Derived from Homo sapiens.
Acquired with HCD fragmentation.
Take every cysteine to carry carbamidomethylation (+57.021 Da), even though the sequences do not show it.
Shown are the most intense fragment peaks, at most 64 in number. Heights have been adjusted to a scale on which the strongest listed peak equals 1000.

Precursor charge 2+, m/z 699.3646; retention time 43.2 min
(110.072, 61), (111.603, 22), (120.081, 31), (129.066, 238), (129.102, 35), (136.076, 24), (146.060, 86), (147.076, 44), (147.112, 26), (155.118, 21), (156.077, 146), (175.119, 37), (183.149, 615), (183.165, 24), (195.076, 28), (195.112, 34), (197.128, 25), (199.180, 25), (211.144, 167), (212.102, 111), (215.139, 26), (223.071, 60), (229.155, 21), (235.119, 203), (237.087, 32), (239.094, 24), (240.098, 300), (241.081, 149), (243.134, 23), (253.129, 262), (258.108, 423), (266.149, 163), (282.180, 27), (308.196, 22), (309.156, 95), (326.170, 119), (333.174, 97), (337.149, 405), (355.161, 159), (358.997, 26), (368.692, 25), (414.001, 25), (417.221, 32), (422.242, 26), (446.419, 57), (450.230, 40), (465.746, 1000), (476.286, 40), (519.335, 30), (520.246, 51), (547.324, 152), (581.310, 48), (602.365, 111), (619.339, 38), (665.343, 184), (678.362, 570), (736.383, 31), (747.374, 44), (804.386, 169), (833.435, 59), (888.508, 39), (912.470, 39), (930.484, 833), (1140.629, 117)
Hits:
* EQPLPPAPLAMPH (confidence 99%)
Formula: C64H100N16O17S
Calculated monoisotopic mass: 1396.7173 Da
Bonds covered: 8 of 12
Protein match: Arginine-glutamic acid dipeptide repeats protein (RERE, Q9P2R6)
Measured neutral mass: 1396.715 Da
Peak annotations: 156.077 y_1, 253.129 y_2, 665.343 y_6, 333.174 y_6 2+, 736.383 y_7, 368.692 y_7 2+, 833.435 y_8, 417.221 y_8 2+, 930.484 y_9, 465.746 y_9 2+, 1140.629 y_11, 258.108 b_2, 355.161 b_3, 235.119 y_2-H2O, 240.098 b_2-H2O, 241.081 b_2-NH3, 337.149 b_3-H2O, 450.230 b_4-H2O, 183.149 int. PL-CO, 195.112 int. PP, 211.144 int. PL, 266.149 int. PPA, 282.180 int. APL, 308.196 int. PLP, 476.286 int. PLPPA, 547.324 int. PPAPLA, 581.310 int. PAPLAM, 110.072 imm H